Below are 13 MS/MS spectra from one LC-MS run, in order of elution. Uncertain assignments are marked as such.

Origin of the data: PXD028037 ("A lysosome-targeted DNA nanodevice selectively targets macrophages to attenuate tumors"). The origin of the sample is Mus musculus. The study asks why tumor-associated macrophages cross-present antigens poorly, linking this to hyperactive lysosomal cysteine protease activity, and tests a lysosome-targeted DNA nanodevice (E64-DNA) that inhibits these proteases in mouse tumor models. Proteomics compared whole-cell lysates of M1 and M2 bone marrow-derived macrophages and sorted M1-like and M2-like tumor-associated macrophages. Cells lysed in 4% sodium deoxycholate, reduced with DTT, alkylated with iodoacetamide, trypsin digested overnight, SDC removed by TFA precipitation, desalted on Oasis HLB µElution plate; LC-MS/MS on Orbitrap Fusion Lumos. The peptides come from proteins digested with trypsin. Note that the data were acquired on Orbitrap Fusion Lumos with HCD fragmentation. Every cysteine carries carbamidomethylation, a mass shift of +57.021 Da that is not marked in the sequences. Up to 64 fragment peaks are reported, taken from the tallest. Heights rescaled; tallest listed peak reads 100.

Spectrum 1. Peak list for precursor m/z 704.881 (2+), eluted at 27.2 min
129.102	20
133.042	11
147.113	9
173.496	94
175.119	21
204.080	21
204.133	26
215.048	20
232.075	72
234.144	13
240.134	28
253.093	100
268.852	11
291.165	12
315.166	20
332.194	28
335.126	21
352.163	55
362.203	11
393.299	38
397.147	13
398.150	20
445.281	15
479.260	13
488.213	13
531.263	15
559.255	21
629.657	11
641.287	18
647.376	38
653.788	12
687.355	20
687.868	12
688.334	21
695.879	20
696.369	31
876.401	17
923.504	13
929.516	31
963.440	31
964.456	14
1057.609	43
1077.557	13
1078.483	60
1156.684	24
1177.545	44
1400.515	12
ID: DHVKEVQQLQGK
ID confidence: 99%
From protein: Ribosome-binding protein 1 (Rrbp1, Q99PL5) | Residues the ladder does not order: E5-Q8
Interpreted peaks: {"y(1)-H2O+": 129.10, "y(1)+": 147.11, "y(2)+": 204.13, "b(2)+": 253.09, "y(3)-NH3+": 315.17, "y(3)+": 332.19, "b(3)+": 352.16, "y(4)+": 445.28, "y(11)++": 647.38, "parent-H2O++": 695.88, "parent-NH3++": 696.37, "y(8)+": 929.52, "y(9)+": 1057.61, "b(9)+": 1077.56, "y(10)+": 1156.68}

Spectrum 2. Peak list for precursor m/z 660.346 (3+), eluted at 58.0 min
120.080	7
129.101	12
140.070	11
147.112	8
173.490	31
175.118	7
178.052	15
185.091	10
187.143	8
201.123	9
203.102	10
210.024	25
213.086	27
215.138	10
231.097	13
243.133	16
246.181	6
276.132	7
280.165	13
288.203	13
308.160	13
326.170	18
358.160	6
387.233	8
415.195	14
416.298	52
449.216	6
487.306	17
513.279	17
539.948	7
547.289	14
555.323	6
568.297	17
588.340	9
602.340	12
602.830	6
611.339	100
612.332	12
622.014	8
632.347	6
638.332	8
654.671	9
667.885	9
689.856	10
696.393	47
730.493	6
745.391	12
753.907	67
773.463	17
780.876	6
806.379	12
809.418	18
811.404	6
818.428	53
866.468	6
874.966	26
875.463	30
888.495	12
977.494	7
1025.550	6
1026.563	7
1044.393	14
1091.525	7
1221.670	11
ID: ETLEDGLPVHDGKGDIRK
ID confidence: 99%
From protein: Heme oxygenase 2 (Hmox2, O70252) | Residues the ladder does not order: E1-T2, P8-V9, G12-K13, G14-D15, I16-R17
Interpreted peaks: {"y(1)-H2O+": 129.10, "y(1)+": 147.11, "int(TL-CO)": 187.14, "a(2)+": 203.10, "b(2)-H2O+": 213.09, "int(TL)": 215.14, "b(2)+": 231.10, "int(LE)": 243.13, "b(3)-H2O+": 326.17, "int(LED)": 358.16, "y(7)++": 387.23, "y(3)+": 416.30, "int(PVHD)": 449.22, "y(9)++": 513.28, "y(5)+": 588.34, "y(11)-H2O++": 602.34, "y(11)-NH3++": 602.83, "y(11)++": 611.34, "parent-NH3+++": 654.67, "y(12)++": 667.89, "y(13)++": 696.39, "y(14)-NH3++": 745.39, "y(14)++": 753.91, "y(7)+": 773.46, "y(15)-H2O++": 809.42, "y(15)++": 818.43, "y(16)-NH3++": 866.47, "y(16)++": 874.97, "y(16)++ 13C": 875.46, "y(8)+": 888.50, "y(9)+": 1025.55, "b(10)+": 1091.53, "y(11)+": 1221.67}

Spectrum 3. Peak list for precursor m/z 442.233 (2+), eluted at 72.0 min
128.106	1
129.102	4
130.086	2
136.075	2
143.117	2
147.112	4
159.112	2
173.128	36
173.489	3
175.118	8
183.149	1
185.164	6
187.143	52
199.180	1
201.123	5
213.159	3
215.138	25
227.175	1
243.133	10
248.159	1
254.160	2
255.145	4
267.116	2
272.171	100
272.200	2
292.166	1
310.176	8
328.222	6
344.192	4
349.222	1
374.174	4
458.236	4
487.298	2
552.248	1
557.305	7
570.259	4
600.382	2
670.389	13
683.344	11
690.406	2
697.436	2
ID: TVLEMYK
ID confidence: 95%
From protein: Integrin alpha-X (Itgax, Q9QXH4) | Residues the ladder does not order: T1-V2, E4-M5
Interpreted peaks: {"y(1)-H2O+": 129.10, "y(1)-NH3+": 130.09, "immonium Y": 136.08, "y(1)+": 147.11, "a(2)+": 173.13, "b(2)+": 201.12, "y(2)-H2O+": 292.17, "y(2)+": 310.18, "int(LEM)": 374.17, "y(4)-H2O+": 552.25, "y(4)+": 570.26, "y(5)+": 683.34}
Another precursor seems to contribute: TLLVADPR, 2+, precursor 442.76. Ions: y(1)+ 175.12, b(2)+ 215.14, y(2)+ 272.17, b(3)+ 328.22, y(4)+ 458.24, y(5)+ 557.31, y(6)+ 670.39

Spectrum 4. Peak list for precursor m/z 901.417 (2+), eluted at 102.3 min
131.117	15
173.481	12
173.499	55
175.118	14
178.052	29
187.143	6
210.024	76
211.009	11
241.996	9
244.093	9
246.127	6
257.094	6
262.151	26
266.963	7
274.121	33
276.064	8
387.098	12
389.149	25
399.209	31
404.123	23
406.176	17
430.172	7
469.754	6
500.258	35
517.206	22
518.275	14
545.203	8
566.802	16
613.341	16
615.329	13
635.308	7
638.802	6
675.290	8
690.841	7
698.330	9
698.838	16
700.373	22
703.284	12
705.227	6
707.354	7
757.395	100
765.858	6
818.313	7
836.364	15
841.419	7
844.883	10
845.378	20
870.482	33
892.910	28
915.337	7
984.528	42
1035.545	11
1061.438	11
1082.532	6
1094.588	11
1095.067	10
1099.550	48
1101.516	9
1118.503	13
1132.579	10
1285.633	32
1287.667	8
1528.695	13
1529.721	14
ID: ICDQWDNLGSLTHSR
ID confidence: 99%
From protein: Alpha-actinin-4 (Actn4, P57780) | Residues the ladder does not order: none
Interpreted peaks: {"y(1)+": 175.12, "int(DQ)": 244.09, "a(2)+": 246.13, "y(2)+": 262.15, "b(2)+": 274.12, "int(CD)": 276.06, "b(3)+": 389.15, "y(3)+": 399.21, "int(CDQ)": 404.12, "int(DQW)": 430.17, "y(4)+": 500.26, "b(4)+": 517.21, "int(DQWD)": 545.20, "y(5)+": 613.34, "a(5)+": 675.29, "y(12)-H2O++": 698.33, "y(12)-NH3++": 698.84, "y(6)+": 700.37, "b(5)+": 703.28, "y(12)++": 707.35, "y(7)+": 757.40, "b(6)+": 818.31, "y(14)-NH3++": 836.36, "y(14)++": 844.88, "y(14)++ 13C": 845.38, "y(8)+": 870.48, "parent-NH3++": 892.91, "b(7)-NH3+": 915.34, "y(9)+": 984.53, "y(10)-NH3+": 1082.53, "y(10)+": 1099.55, "y(11)+": 1285.63, "y(13)+": 1528.70}

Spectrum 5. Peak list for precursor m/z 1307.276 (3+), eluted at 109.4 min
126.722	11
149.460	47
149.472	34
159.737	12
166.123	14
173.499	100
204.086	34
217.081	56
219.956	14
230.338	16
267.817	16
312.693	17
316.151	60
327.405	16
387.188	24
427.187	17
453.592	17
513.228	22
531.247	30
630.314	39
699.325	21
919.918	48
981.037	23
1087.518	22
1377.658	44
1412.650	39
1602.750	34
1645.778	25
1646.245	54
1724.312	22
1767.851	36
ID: SEVASGVSSSSSTPAITDHAPLPEEAPTQSVSDCYTVR
ID confidence: 60%
Interpreted peaks: {"b(2)+": 217.08, "b(3)+": 316.15, "b(4)+": 387.19, "b(6)-H2O+": 513.23, "b(6)+": 531.25, "b(7)+": 630.31, "y(16)++": 919.92, "y(25)++": 1377.66, "y(12)+": 1412.65, "b(33)-H2O++": 1602.75, "y(31)++": 1645.78}

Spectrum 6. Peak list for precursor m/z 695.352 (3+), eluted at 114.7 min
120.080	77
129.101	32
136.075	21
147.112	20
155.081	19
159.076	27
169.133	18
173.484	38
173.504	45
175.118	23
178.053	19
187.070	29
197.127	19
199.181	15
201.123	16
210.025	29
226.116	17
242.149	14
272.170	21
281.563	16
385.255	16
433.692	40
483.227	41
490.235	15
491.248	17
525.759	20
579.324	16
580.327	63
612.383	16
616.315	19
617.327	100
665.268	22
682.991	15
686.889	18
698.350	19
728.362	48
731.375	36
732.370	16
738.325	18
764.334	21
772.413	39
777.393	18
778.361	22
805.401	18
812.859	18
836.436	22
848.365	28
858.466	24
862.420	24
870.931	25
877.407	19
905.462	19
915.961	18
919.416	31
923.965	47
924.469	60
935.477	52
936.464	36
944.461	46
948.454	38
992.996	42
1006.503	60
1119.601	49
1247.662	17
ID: VPGPAYDHQIAYCNLLPR
ID confidence: 99%
From protein: Plexin-D1 (Plxnd1, Q3UH93) | Residues the ladder does not order: P4-H8, N14-L15
Interpreted peaks: {"immonium Y": 136.08, "a(2)+": 169.13, "y(1)+": 175.12, "b(2)+": 197.13, "y(2)+": 272.17, "y(3)+": 385.26, "b(9)++": 483.23, "y(5)+": 612.38, "y(6)+": 772.41, "y(15)++": 915.96, "y(7)+": 935.48, "y(16)++": 944.46, "y(17)++": 993.00, "y(8)+": 1006.50, "y(9)+": 1119.60, "y(10)+": 1247.66}

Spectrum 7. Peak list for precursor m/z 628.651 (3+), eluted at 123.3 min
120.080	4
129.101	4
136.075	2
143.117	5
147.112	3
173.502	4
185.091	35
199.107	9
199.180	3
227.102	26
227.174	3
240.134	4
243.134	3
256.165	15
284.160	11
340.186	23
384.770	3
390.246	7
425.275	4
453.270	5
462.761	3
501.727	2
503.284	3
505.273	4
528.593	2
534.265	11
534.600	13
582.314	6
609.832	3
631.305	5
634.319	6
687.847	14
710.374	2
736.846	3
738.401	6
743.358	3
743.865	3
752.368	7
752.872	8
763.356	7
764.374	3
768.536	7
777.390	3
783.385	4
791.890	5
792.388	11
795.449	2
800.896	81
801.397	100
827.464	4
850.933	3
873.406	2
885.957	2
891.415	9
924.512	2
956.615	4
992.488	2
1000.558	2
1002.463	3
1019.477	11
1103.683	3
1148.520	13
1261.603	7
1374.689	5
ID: (+42.01)-AAVPELLEQQEEDRSK
ID confidence: 99%
From protein: Sorting nexin-5 (Snx5, Q9D8U8) | Residues the ladder does not order: A1-A2, R14-S15
Interpreted peaks: {"y(1)-H2O+": 129.10, "y(1)+": 147.11, "b(2)+": 185.09, "int(PE-CO)": 199.11, "int(LL-CO)": 199.18, "int(PE)": 227.10, "int(LL)": 227.17, "int(EL)": 243.13, "a(3)+": 256.17, "b(3)+": 284.16, "int(PEL)": 340.19, "y(3)+": 390.25, "int(PELL)": 453.27, "y(8)-NH3++": 501.73, "y(4)+": 505.27, "y(13)+++": 534.27, "y(13)+++ 13C": 534.60, "int(PELLE)": 582.31, "y(10)++": 631.31, "y(5)+": 634.32, "y(11)++": 687.85, "int(PELLEQ)": 710.37, "y(12)-H2O++": 743.36, "y(12)-H2O++ 13C": 743.87, "y(12)++": 752.37, "y(12)++ 13C": 752.87, "y(6)+": 763.36, "y(13)-H2O++": 791.89, "y(13)-NH3++": 792.39, "y(13)++": 800.90, "y(13)++ 13C": 801.40, "y(7)-H2O+": 873.41, "y(7)+": 891.42, "y(8)+": 1019.48, "y(9)+": 1148.52, "y(10)+": 1261.60, "y(11)+": 1374.69}

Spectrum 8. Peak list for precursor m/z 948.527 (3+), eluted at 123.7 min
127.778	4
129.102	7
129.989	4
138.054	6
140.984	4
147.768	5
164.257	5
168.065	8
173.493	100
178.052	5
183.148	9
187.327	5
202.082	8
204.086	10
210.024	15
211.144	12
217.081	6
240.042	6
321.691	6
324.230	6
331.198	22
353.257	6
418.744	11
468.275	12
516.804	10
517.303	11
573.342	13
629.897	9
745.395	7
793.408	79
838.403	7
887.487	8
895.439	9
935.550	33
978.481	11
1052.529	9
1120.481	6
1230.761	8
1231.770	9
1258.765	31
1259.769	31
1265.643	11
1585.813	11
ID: RPPPPPPPVPLLPPGTTSSAGPSTTLPSK
ID confidence: 90%
From protein: Synaptojanin-1 (Synj1, Q8CHC4) | Residues the ladder does not order: R1-P6, P13-A20, G21-L26, P27-K29
Interpreted peaks: {"y(1)-H2O+": 129.10, "int(PL-CO)": 183.15, "int(PL)": 211.14, "b(6)++": 321.69, "int(PLL)": 324.23, "y(3)+": 331.20, "b(8)++": 418.74, "b(9)++": 468.28, "b(10)++": 516.80, "b(10)++ 13C": 517.30, "b(11)++": 573.34, "y(17)++": 793.41, "y(9)+": 887.49, "b(9)+": 935.55, "b(12)+": 1258.77, "b(12)+ 13C": 1259.77, "y(17)+": 1585.81}

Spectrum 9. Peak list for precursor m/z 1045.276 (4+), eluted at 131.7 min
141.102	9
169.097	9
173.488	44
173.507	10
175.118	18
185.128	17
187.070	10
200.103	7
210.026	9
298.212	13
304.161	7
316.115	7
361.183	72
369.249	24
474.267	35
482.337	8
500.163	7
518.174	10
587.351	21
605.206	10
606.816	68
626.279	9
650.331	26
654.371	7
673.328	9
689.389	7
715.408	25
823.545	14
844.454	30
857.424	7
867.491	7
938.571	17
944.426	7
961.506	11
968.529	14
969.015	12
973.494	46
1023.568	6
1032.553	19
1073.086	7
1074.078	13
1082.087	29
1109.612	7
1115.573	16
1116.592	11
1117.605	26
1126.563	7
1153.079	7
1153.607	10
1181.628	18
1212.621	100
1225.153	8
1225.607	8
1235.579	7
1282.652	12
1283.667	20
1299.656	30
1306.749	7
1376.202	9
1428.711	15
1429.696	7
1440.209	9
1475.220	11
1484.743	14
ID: IALALNKVDGPDVALKDSDQVAQSDGEESPAAEEQLLGER
ID confidence: 99%
From protein: Protein transport protein Sec31A (Sec31a, Q3UPL0) | Residues the ladder does not order: I1-A2, N6-V8, G10-V13, L15-D17, S18-D19, G26-E27
Interpreted peaks: {"int(PA-CO)": 141.10, "int(PA)": 169.10, "y(1)+": 175.12, "b(2)+": 185.13, "int(GE)": 187.07, "int(AQ)": 200.10, "b(3)+": 298.21, "y(2)+": 304.16, "int(GEE)": 316.12, "y(3)+": 361.18, "b(4)+": 369.25, "y(4)+": 474.27, "b(5)+": 482.34, "y(5)+": 587.35, "y(11)++": 606.82, "int(PAAEEQ)": 626.28, "y(12)++": 650.33, "b(14)++": 689.39, "y(6)+": 715.41, "b(8)+": 823.55, "y(7)+": 844.45, "b(17)++": 867.49, "b(9)+": 938.57, "b(19)++": 968.53, "y(8)+": 973.49, "b(20)++": 1032.55, "b(21)-H2O++": 1073.09, "b(21)++": 1082.09, "y(10)+": 1115.57, "b(22)++": 1117.61, "b(23)++": 1181.63, "y(11)+": 1212.62, "b(24)++": 1225.15, "b(25)++": 1282.65, "y(12)+": 1299.66, "b(13)+": 1306.75, "y(13)+": 1428.71, "b(28)++": 1440.21, "b(29)-NH3++": 1475.22}

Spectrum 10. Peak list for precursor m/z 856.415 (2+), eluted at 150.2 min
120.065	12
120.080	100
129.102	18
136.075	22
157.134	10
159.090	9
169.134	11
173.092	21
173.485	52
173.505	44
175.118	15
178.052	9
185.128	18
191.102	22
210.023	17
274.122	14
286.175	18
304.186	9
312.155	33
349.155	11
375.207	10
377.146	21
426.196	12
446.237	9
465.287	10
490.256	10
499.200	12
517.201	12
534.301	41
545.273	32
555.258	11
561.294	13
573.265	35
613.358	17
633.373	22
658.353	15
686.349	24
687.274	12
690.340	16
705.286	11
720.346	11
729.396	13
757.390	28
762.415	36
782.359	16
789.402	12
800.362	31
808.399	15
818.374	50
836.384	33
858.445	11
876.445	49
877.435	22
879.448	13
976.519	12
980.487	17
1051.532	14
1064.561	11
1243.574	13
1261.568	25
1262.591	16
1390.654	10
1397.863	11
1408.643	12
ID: SGMTTGSTLPVDGGFLAT
ID confidence: 90%
From protein: L-xylulose reductase (Dcxr, Q91X52) | Residues the ladder does not order: S1-T4, T5-L9, P10-G14
Interpreted peaks: {"y(1)+": 120.07, "immonium F": 120.08, "y(2)-H2O+": 173.09, "y(2)+": 191.10, "y(3)-H2O+": 286.18, "y(3)+": 304.19, "int(PVD)": 312.16, "a(4)+": 349.16, "b(4)+": 377.15, "int(PVDGG)": 426.20, "b(6)-H2O+": 517.20, "int(PVDGGF)": 573.27, "b(8)-H2O+": 705.29, "b(9)-H2O+": 818.37, "b(9)+": 836.38, "y(9)+": 876.45, "b(14)+": 1261.57, "b(15)+": 1408.64}

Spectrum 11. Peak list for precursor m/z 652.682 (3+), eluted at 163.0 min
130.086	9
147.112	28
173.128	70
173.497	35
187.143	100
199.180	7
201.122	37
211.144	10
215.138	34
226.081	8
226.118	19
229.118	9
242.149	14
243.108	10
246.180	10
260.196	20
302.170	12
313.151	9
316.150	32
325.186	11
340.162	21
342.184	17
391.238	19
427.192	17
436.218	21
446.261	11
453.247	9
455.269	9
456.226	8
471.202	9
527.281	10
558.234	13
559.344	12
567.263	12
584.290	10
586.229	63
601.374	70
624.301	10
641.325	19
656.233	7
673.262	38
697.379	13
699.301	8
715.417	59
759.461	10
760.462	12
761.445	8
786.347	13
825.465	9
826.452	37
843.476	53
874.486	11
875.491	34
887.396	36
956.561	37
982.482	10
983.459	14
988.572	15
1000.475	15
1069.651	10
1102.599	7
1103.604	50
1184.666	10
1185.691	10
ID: TISPQNMDILQNPLMIK
ID confidence: 99%
From protein: Alpha-N-acetylgalactosaminidase (Naga, Q9QWR8) | Residues the ladder does not order: T1-I2, P4-Q5, P13-L14
Interpreted peaks: {"y(1)-NH3+": 130.09, "y(1)+": 147.11, "int(IS-CO)": 173.13, "a(2)+": 187.14, "int(IS)": 201.12, "int(PL)": 211.14, "b(2)+": 215.14, "int(PQ)": 226.12, "int(DI)": 229.12, "int(LQ)": 242.15, "int(QN)": 243.11, "y(2)+": 260.20, "b(3)+": 302.17, "int(SPQ)": 313.15, "int(NPL)": 325.19, "int(PQN)": 340.16, "int(PLM)": 342.18, "y(3)+": 391.24, "int(SPQN)": 427.19, "int(LQNP)": 453.25, "int(PLMI)": 455.27, "int(NPLM)": 456.23, "int(PQNM)": 471.20, "b(5)+": 527.28, "int(PQNMD)": 586.23, "y(5)+": 601.37, "b(6)-NH3+": 624.30, "b(6)+": 641.33, "y(6)+": 715.42, "y(7)-NH3+": 826.45, "y(7)+": 843.48, "b(8)+": 887.40, "y(8)+": 956.56, "b(9)-NH3+": 983.46, "b(9)+": 1000.48, "y(9)+": 1069.65, "y(10)+": 1184.67}

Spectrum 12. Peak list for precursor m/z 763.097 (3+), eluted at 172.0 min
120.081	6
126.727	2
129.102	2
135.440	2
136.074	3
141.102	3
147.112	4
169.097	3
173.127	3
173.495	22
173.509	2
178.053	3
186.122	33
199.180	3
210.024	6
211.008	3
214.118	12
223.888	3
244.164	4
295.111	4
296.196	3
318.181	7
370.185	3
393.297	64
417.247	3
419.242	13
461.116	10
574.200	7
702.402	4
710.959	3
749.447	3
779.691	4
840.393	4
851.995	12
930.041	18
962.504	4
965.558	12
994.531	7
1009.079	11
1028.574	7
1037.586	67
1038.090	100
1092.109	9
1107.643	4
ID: NVGSAGVTVVIVRDDLLGFSLR
ID confidence: 90%
From protein: Phosphoserine aminotransferase (Psat1, Q99K85) | Residues the ladder does not order: N1-V2, G6-V7, T8-V10, I11-R22
Interpreted peaks: {"immonium F": 120.08, "a(2)+": 186.12, "b(2)+": 214.12, "int(LGF)": 318.18, "y(12)++": 702.40, "y(15)++": 852.00, "y(17)++": 930.04, "y(18)++": 965.56, "y(19)++": 1009.08, "y(20)-H2O++": 1028.57, "y(20)++": 1037.59, "y(20)++ 13C": 1038.09}

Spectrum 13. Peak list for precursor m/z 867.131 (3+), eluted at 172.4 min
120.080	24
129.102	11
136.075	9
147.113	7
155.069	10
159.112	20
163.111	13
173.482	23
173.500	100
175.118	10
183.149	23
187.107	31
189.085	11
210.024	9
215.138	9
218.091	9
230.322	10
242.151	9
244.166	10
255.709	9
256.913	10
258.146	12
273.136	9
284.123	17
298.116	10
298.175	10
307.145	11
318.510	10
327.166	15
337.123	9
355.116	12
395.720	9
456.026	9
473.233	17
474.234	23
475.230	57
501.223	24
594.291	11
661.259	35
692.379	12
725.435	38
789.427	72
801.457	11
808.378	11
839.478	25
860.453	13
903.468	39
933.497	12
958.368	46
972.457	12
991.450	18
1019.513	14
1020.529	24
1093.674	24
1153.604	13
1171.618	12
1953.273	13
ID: SVASIGGNIITASPISDLNPVLM(+15.99)ASR
ID confidence: 90%
From protein: Xanthine dehydrogenase/oxidase (Xdh, Q00519) | Residues the ladder does not order: S1-V2, S4-S13, P14-L18, V21-S25
Interpreted peaks: {"a(2)+": 159.11, "y(1)+": 175.12, "b(2)+": 187.11, "b(3)+": 258.15, "int(SPI)": 298.18, "b(4)-H2O+": 327.17, "y(6)+": 692.38, "y(7)+": 789.43, "y(8)+": 903.47, "b(13)-H2O+": 1153.60, "b(13)+": 1171.62}